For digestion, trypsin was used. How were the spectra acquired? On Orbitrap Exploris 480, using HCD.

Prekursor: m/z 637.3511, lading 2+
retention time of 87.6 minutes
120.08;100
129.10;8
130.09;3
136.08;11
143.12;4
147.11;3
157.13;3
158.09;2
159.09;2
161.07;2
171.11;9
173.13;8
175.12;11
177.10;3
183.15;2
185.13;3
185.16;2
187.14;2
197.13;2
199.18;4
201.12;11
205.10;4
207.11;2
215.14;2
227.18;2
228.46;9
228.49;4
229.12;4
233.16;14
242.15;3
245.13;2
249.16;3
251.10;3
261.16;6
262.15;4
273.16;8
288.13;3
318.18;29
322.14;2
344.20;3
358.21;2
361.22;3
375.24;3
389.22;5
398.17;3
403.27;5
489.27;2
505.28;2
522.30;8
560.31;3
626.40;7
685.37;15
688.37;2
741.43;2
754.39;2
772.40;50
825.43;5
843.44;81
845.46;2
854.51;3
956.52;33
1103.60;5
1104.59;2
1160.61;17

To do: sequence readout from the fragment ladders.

In neutral form, the 2+ precursor at m/z 637.3511 has a mass of 1272.688 Da.

y series, C-terminal residue first, counted from water plus a proton (19.018):
y1 175.12: +156.10 = R
y2 262.15: +87.03 = S
y3 375.24: +113.09 = L/I
y4 522.30: +147.06 = F
y5 685.37: +163.07 = Y
y6 772.40: +87.03 = S
y7 843.44: +71.04 = A
y8 956.52: +113.08 = L/I
y9 1103.60: +147.08 = F
y10 1160.61: +57.01 = G
Subtracting the last y ion from MH+: 113.08 = L/I

Here is the b series, read from the N-terminus and starting from a proton (1.007):
b2 171.11: +170.10 = perhaps A + V, or G + L/I (order unknown)
b3 318.18: +147.07 = F

Peptide: LGFLASYFLSR | calculated mass: 1272.687 Da. Telling L from I takes more than these masses.

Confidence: 99%
Ions assigned: imm(F) at 120.08; imm(Y) at 136.08; a2 at 143.12; int. LA-CO at 157.13; y1-NH3 at 158.09; b2 at 171.11; int. LS-CO at 173.13; y1 at 175.12; int. GF-CO at 177.10; int. LA at 185.13; int. LS at 201.12; int. GF at 205.10; int. FL-CO at 233.16; y2-NH3 at 245.13; int. SY at 251.10; int. FL at 261.16; y2 at 262.15; b3 at 318.18; int. ASY at 322.14; y3-NH3 at 358.21; y3 at 375.24; int. GFLA at 389.22; int. SYF at 398.17; y4-NH3 at 505.28; y4 at 522.30; y5 at 685.37; y6-H2O at 754.39; y6 at 772.40; y7-H2O at 825.43; y7 at 843.44; y8 at 956.52; y9 at 1103.60; y10 at 1160.61